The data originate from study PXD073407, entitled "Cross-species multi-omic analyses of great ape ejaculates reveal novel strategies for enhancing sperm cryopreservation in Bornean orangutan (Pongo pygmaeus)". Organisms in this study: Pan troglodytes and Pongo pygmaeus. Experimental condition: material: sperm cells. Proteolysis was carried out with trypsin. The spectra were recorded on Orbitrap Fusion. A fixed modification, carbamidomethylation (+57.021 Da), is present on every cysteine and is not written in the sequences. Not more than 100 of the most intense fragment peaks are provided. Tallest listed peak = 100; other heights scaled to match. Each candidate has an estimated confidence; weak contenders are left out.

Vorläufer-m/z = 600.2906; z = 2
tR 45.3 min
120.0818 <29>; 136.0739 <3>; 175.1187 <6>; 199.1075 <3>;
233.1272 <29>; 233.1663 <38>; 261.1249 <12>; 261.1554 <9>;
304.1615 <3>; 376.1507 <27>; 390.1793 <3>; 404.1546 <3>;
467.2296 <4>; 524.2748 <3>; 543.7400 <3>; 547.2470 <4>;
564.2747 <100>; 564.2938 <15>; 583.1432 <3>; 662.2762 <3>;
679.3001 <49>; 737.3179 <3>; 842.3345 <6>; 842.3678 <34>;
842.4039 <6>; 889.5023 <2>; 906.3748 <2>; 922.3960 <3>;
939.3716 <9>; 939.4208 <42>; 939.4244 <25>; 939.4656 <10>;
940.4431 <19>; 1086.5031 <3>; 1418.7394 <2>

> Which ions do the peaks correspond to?
175.12 [y1 +R], 304.16 [y2 +E], 467.23 [y3 +Y], 564.27 [y4 +P], 679.30 [y5 +D], 842.37 [y6 +Y], 939.42 [y7 +P], 1086.50 [y8 +F], 543.74 [y8^2], 261.16 [b2 +LF], 547.25 [y4-NH3], 662.28 [y5-NH3], 922.40 [y7-NH3], 233.17 [a2], 233.13 [internal PY-CO], 261.12 [internal PY], 376.15 [internal PYD], 120.08 [imm(F)], 136.07 [imm(Y)]

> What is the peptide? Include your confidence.
LFPYDPYER, confident, 99%

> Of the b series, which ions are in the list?
b2.

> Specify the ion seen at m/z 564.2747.
m/z 564.2747 is assigned as y4, that is, the last 4 residues (PYER), charge 1+.

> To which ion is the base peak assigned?
The ion y4 gives the peak at m/z 564.2747; it corresponds to the last 4 residues (PYER), charge 1+.

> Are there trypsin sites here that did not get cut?
It has none.